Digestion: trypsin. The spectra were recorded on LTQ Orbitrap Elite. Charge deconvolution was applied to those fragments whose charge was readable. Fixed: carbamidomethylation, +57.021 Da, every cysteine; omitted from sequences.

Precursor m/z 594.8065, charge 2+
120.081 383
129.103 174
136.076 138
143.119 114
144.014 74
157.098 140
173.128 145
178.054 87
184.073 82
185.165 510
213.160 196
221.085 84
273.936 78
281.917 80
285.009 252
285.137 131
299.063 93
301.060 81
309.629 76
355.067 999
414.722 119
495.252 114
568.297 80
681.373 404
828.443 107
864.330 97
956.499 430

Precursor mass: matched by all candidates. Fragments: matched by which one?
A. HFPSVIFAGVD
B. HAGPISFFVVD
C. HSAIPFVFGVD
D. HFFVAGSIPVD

It is A, HFPSVIFAGVD.

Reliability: 0.99
Explained peaks:
120.081 imm. F
285.137 b(2)
414.722 b(7)++
568.297 b(5)
681.373 b(6)
828.443 b(7)
956.499 b(9)